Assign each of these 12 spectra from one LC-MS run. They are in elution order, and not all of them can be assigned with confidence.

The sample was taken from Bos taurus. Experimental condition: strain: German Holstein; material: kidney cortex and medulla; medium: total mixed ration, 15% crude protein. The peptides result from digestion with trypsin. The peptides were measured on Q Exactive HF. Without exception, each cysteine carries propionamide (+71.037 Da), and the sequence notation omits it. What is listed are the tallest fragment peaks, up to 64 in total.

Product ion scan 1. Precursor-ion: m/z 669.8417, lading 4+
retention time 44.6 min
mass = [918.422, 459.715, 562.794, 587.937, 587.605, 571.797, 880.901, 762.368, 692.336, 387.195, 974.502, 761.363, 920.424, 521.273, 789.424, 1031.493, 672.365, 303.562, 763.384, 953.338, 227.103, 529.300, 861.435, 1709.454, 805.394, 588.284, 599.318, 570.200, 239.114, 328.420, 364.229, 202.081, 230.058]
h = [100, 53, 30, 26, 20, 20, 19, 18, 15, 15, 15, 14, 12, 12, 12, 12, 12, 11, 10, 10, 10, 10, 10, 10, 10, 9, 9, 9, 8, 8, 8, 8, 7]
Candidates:
1. THVHIGEGPLTISNSTIPENATSSGR via the M+1 peak (low, 60%)
2. other (low, 40%)
Observed mass: 2675.338 Da (M+1 peak)
Identified fragments: y9 at 918.42, y9^2 at 459.72, b11-18^2 at 562.79, b11^2 at 571.80, y7 at 692.34, b10^2 at 521.27, y10 at 1031.49, b15-18^2 at 763.38, PE internal at 227.10, b2 at 239.11, SN internal at 202.08

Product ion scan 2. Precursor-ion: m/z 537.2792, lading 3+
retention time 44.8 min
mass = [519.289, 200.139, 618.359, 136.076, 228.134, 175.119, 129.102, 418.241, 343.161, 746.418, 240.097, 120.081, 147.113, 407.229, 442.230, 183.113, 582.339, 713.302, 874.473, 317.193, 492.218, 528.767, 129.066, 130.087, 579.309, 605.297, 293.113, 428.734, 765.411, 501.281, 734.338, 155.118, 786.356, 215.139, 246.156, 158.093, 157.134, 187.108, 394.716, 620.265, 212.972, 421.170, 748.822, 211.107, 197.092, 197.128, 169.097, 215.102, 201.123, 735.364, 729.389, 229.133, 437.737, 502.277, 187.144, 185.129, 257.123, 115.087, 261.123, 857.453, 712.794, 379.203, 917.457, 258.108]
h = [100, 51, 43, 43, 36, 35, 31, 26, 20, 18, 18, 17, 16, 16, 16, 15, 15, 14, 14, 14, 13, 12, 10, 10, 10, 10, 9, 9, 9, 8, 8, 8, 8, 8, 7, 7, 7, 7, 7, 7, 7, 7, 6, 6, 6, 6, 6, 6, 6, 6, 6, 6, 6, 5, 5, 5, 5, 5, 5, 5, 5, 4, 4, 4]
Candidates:
1. NLDVYEQQVTTAAR via the M+2 peak (high, 90%)
Formula: C68H110N20O25 | Monoisotopic mass: 1606.7951 Da | Cleavages seen: 12 of 13 | Observed mass: 1608.816 Da (M+2 peak)
Identified fragments: y5 at 519.29, a2 at 200.14, y6 at 618.36, imm(Y) at 136.08, b2 at 228.13, y1 at 175.12, y4 at 418.24, b3 at 343.16, y7 at 746.42, EQ-18 internal at 240.10, b4 at 442.23, VT-18 internal at 183.11, y8 at 874.47, y3 at 317.19, b5 at 605.30, YE internal at 293.11, y8-18^2 at 428.73, y5-18 at 501.28, b6 at 734.34, y2 at 246.16, y1-17 at 158.09, DV-28 internal at 187.11, YEQ internal at 421.17, b2-17 at 211.11, DV internal at 215.10, VT internal at 201.12, y7-17 at 729.39, y2-17 at 229.13, y8^2 at 437.74, QQ internal at 257.12, y8-17 at 857.45, EQ internal at 258.11

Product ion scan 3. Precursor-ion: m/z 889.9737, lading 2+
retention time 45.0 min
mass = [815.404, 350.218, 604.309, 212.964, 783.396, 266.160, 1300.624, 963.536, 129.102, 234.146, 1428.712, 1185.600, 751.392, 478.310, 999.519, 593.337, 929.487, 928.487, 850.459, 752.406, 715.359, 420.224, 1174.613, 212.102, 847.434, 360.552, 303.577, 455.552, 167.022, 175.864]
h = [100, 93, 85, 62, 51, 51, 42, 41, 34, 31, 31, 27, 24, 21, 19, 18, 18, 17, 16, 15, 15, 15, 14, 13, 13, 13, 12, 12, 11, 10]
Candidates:
1. VIHKDWALPNPSWSK via the M+1 peak (very high, 99%)
Formula: C84H124N22O21 | Monoisotopic mass: 1776.9311 Da | Cleavages seen: 10 of 14 | Observed mass: 1777.933 Da (M+1 peak)
Identified fragments: y7 at 815.40, b3 at 350.22, y5 at 604.31, y13^2 at 783.40, HK internal at 266.16, y11 at 1300.62, b8 at 963.54, y1-18 at 129.10, y2 at 234.15, y12 at 1428.71, y10 at 1185.60, b4 at 478.31, y9 at 999.52, b5 at 593.34, y8 13C at 929.49, y8 at 928.49, b7 at 850.46, y3 at 420.22, b10 at 1174.61, PN internal at 212.10

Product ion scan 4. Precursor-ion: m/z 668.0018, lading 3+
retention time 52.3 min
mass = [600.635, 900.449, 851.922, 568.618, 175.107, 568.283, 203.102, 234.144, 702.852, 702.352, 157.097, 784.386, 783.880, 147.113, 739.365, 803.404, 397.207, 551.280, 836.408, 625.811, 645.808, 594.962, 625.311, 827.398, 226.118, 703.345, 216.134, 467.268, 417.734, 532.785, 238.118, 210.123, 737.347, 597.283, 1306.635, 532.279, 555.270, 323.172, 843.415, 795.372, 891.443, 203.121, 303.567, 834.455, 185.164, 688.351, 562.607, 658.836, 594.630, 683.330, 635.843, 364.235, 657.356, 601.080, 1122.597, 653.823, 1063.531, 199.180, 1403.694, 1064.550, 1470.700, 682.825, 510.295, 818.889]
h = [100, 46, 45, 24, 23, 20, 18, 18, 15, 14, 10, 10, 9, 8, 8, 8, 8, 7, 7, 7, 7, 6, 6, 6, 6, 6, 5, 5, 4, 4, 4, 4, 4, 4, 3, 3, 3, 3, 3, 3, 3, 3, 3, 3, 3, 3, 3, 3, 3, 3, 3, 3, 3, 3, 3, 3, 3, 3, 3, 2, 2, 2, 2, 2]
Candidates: no confident match
Observed mass: 2000.984 Da

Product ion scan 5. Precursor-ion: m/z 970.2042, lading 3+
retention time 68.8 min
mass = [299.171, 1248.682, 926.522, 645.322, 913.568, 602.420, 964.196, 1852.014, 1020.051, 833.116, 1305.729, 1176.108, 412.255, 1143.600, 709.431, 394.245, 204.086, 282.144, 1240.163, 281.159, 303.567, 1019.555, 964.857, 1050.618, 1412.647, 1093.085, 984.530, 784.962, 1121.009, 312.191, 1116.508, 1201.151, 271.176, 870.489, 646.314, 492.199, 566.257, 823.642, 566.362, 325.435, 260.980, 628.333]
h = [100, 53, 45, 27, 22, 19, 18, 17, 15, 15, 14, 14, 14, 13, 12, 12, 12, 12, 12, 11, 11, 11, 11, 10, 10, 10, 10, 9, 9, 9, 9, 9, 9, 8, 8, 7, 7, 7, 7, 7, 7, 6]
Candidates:
1. QGLLPLTFADPADYNKIHPVDKLTIK via the M+1 peak (high, 90%)
Formula: C135H215N33O38 | Monoisotopic mass: 2906.5906 Da | Cleavages seen: 10 of 25 | Observed mass: 2907.591 Da (M+1 peak)
Identified fragments: b3 at 299.17, y22^2 at 1248.68, y16^2 at 926.52, PLTFAD internal at 645.32, y8 at 913.57, y5 at 602.42, p-17^3 at 964.20, y16 at 1852.01, y18^2 13C at 1020.05, b4 at 412.26, y20^2 at 1143.60, b4-18 at 394.25, b3-17 at 282.14, y22-17^2 at 1240.16, b3-18 at 281.16, y18^2 at 1019.56, y9 at 1050.62, y19^2 at 1093.09, y13^2 at 784.96, PLT internal at 312.19, a3 at 271.18

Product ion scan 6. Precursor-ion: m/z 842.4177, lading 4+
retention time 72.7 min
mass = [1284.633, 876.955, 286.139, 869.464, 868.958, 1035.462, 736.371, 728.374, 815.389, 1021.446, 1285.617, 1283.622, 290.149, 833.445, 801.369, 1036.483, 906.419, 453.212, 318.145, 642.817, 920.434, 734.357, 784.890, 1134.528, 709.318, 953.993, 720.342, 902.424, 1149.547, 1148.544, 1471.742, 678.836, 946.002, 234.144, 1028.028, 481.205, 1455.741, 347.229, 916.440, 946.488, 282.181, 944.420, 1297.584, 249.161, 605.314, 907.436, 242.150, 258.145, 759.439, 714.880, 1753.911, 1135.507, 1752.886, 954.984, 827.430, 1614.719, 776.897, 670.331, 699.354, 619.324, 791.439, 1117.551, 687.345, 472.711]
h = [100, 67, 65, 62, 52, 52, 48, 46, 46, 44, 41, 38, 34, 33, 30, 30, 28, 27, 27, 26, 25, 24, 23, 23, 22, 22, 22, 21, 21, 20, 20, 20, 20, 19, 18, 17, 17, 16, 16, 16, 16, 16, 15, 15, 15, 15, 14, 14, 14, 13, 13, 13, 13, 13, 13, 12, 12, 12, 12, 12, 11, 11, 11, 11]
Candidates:
1. VLIYNRPHTDM[Oxidation]VPLAP[Oxidation]GYYLDWDEELSK (moderate, 65%)
2. other (very low, 35%)
Observed mass: 3365.642 Da
Identified fragments: b15^2 13C at 869.46, b15^2 at 868.96, b12^2 at 728.37, y8 at 1021.45, b14^2 at 833.45, y7 at 906.42, y9 at 1134.53, b17^2 at 953.99, y6 at 720.34, b11^2 at 678.84, y2 at 234.14, b12 at 1455.74, y3 at 347.23, PLA internal at 282.18, y10 at 1297.58, y5 at 605.31, b6 at 759.44, b13^2 at 776.90, b11-17^2 at 670.33

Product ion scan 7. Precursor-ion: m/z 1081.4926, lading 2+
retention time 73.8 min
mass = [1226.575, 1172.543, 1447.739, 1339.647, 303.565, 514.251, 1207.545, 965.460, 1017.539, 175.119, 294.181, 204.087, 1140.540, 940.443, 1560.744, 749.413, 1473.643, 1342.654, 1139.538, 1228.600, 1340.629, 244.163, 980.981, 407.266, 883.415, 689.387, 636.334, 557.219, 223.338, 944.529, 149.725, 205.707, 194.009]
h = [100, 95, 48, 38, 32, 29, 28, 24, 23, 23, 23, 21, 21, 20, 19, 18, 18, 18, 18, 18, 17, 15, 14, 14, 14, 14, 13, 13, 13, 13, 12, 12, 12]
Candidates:
1. VDTDGNGYISCSELNDLFK via the M+1 peak (high, 85%)
2. other (very low, 15%)
Formula: C92H141N23O35S | Monoisotopic mass: 2159.9681 Da | Cleavages seen: 7 of 18 | Observed mass: 2160.971 Da (M+1 peak)
Identified fragments: y10 at 1226.58, y11 at 1339.65, y2 at 294.18, y9 13C at 1140.54, y6 at 749.41, y9 at 1139.54, y3 at 407.27, y5 at 636.33

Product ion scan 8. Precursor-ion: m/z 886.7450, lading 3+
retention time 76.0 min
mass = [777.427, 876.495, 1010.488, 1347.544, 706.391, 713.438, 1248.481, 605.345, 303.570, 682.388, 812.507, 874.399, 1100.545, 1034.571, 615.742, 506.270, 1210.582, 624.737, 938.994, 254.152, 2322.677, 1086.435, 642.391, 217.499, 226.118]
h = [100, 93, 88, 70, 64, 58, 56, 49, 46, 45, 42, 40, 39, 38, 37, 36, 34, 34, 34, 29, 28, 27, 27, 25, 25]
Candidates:
1. YSYHSDSSGTYVFESAVATVM[Oxidation]ALR via the M+1 peak (high, 90%)
Formula: C117H173N29O40S | Monoisotopic mass: 2656.2115 Da | Cleavages seen: 9 of 23 | Observed mass: 2657.213 Da (M+1 peak)
Identified fragments: y7 at 777.43, y8 at 876.50, y19^2 at 1010.49, b12 at 1347.54, y6 at 706.39, b11 at 1248.48, y5 at 605.35, y10 at 1034.57, b11-18^2 at 615.74, y4 at 506.27, b11^2 at 624.74, y6-64 at 642.39

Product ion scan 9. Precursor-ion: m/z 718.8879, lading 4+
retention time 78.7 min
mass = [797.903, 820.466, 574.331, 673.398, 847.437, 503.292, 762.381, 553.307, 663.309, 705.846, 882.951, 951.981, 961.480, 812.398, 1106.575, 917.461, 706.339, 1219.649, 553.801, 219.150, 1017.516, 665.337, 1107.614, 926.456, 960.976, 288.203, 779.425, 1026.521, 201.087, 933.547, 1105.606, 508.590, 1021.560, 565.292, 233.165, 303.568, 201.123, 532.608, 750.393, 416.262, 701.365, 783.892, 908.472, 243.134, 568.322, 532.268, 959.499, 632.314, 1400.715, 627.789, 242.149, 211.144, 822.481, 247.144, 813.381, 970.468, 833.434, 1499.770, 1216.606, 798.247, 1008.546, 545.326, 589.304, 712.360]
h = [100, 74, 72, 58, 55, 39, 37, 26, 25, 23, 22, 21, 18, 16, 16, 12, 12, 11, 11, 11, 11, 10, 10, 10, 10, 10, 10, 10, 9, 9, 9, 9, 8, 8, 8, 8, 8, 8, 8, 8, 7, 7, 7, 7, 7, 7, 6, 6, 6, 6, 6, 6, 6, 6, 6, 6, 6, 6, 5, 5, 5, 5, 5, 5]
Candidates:
1. GHPLTETERNQFLAVASSLFVASQLR via the M+1 peak (very high, 99%)
Formula: C127H203N37O39 | Monoisotopic mass: 2870.5039 Da | Cleavages seen: 14 of 25 | Observed mass: 2871.522 Da (M+1 peak)
Identified fragments: b14^2 at 797.90, y7 at 820.47, y5 at 574.33, y6 at 673.40, b15^2 at 847.44, y4 at 503.29, b13^2 at 762.38, b12^2 at 705.85, b16^2 at 882.95, b18-17^2 at 961.48, b17-18^2 at 917.46, FV-28 internal at 219.15, b19-18^2 at 1017.52, y10 at 1107.61, b17^2 at 926.46, b18-18^2 at 960.98, y2 at 288.20, b19^2 at 1026.52, y8 at 933.55, b13^3 at 508.59, b15^3 at 565.29, SL internal at 201.12, y3 at 416.26, b14^3 at 532.27, b11^2 at 632.31, QL internal at 242.15, PL internal at 211.14, FV internal at 247.14

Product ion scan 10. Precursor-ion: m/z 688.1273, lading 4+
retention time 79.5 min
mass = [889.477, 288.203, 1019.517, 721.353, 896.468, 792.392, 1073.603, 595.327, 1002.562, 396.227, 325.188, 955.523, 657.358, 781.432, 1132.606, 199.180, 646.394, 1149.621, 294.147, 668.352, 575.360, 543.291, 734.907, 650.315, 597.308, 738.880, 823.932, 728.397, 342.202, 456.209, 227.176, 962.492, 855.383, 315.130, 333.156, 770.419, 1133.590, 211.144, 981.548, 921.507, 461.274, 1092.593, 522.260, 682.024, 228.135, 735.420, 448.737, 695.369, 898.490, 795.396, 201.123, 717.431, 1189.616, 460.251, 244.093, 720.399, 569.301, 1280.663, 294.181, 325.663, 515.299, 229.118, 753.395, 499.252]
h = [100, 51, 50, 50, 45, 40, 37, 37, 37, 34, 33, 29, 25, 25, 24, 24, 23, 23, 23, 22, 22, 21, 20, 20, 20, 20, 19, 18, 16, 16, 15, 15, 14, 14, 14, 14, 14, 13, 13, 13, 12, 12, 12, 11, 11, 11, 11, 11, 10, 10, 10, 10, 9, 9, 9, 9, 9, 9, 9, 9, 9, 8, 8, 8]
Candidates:
1. KLAYVAAGDLAPINAFIGGLAAQEVM[Oxidation]K via the M+2 peak (very high, 99%)
Formula: C125H203N31O36S | Monoisotopic mass: 2746.4728 Da | Cleavages seen: 15 of 26 | Observed mass: 2748.480 Da (M+2 peak)
Identified fragments: b9 at 889.48, y10 at 1019.52, y6 at 721.35, y7 at 792.39, b11 at 1073.60, b10 at 1002.56, APIN internal at 396.23, PIN internal at 325.19, y10-64 at 955.52, y6-64 at 657.36, y11 at 1132.61, b6 at 646.39, y2 at 294.15, b5 at 575.36, PINAF internal at 543.29, b15^2 at 734.91, y5 at 650.32, y7-64 at 728.40, y9 at 962.49, AAGD internal at 315.13, NAF internal at 333.16, y18-17^2 at 921.51, y4 at 522.26, IGG internal at 228.14, b7 at 717.43, AGD internal at 244.09, y5^2 at 325.66

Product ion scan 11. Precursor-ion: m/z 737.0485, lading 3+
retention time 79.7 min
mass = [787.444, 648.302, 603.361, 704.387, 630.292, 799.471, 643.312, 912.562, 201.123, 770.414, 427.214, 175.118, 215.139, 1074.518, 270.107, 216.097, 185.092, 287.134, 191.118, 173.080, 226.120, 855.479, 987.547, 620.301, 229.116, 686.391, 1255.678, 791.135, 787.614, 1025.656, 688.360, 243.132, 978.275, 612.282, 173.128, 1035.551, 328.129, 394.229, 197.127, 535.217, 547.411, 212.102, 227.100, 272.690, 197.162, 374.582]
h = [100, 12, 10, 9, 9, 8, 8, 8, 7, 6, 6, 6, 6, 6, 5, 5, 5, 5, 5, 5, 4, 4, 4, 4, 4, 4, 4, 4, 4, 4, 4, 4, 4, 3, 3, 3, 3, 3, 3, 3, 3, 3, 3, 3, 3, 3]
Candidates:
1. SQAM[Oxidation]TLPSLEFSIPSPAFLR via the M+1 peak (high, 90%)
Formula: C100H158N24O30S | Monoisotopic mass: 2207.1296 Da | Cleavages seen: 9 of 19 | Observed mass: 2208.124 Da (M+1 peak)
Identified fragments: y7 at 787.44, b6 at 648.30, y5 at 603.36, b6-18 at 630.29, SL internal at 201.12, y7-17 at 770.41, y1 at 175.12, TL internal at 215.14, b10 at 1074.52, b3-17 at 270.11, b2 at 216.10, PS internal at 185.09, b3 at 287.13, y9 at 987.55, LE internal at 243.13, SL-28 internal at 173.13, y7^2 at 394.23, TL-18 internal at 197.13, b5 at 535.22

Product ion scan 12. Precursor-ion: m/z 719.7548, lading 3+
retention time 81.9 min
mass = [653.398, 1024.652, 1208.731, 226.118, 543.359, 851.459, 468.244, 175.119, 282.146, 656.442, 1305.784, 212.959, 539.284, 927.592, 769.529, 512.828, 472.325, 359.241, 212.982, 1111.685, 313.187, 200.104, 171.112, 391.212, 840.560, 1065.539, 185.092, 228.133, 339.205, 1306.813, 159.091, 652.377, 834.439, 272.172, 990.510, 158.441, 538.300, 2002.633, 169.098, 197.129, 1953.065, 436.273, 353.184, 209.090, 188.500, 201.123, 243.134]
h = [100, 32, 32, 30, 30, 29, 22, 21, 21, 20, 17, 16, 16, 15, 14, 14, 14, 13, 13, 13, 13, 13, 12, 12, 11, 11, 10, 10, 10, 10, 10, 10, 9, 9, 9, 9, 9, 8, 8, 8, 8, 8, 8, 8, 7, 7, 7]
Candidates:
1. QALPQLEAPPSPSALLALLAR via the M+1 peak (very high, 99%)
Formula: C98H166N26O28 | Monoisotopic mass: 2155.2365 Da | Cleavages seen: 15 of 20 | Observed mass: 2156.243 Da (M+1 peak)
Identified fragments: y13^2 at 653.40, y10 at 1024.65, y12 at 1208.73, PQ internal at 226.12, y5 at 543.36, b8 at 851.46, PQLE internal at 468.24, y1 at 175.12, PPS internal at 282.15, y6 at 656.44, y13 at 1305.78, PQLEA internal at 539.28, y9 at 927.59, y7 at 769.53, y10^2 at 512.83, y4 at 472.33, y3 at 359.24, y11 at 1111.69, b3 at 313.19, b2 at 200.10, y8 at 840.56, PS internal at 185.09, LPQ internal at 339.21, b8-17 at 834.44, b5 at 538.30, AP internal at 169.10, APPS internal at 353.18, LE internal at 243.13